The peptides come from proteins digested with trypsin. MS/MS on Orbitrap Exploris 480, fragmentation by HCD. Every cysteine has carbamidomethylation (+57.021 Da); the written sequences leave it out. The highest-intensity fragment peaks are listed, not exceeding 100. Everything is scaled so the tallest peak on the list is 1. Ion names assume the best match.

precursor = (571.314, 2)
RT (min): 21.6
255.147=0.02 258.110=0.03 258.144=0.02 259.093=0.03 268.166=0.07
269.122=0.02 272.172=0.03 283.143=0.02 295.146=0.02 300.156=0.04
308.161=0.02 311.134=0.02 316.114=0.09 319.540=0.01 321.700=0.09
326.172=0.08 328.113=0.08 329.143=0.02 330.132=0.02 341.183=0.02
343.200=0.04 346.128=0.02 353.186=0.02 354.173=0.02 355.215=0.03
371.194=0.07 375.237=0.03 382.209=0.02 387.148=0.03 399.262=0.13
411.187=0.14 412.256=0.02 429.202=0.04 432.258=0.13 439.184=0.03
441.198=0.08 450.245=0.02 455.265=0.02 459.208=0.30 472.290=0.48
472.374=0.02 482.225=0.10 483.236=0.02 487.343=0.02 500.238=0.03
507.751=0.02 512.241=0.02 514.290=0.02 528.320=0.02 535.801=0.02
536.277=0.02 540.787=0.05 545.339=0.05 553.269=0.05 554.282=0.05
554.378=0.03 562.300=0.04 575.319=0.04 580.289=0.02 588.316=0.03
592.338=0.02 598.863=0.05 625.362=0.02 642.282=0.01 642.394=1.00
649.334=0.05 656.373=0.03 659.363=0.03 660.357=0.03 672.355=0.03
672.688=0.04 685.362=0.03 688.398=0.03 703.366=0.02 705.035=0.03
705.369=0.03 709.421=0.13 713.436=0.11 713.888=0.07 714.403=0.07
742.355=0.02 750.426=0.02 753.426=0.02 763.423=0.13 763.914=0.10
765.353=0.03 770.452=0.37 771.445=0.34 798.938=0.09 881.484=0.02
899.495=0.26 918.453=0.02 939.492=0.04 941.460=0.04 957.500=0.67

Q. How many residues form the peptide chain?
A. The peptide is 11 residues long.

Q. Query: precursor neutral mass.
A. That works out to 1140.613 Da: (m/z − 1.00728) × 2.

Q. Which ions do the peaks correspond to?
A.
y_6 642.394
y_4 472.290
y_8 770.452
y_9 899.495
b_4-18 411.187
y_7 713.436
b_5-18 482.225
y_6^2+ 321.700
int. LEGA 371.194
int. AVP 268.166
b_6-18 553.269
b_4 429.202
int. LEG 300.156
precursor-18^2+ 562.300
y_3 375.237
int. EGA 258.110
b_5 500.238
y_9^2+ 450.245
y_4-17 455.265
y_9-18 881.484
y_8-17 753.426
int. EGAA 329.143
y_6-17 625.362

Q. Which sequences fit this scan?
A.
- ELEGAAVPSLR (99%)

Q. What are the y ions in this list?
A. y3, y4, y6, y7, y8 and y9.

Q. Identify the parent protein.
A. Polyketide synthase (MXAN_4527, Q1D3S8), residues 2656 to 2666.

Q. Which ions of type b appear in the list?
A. b4 and b5.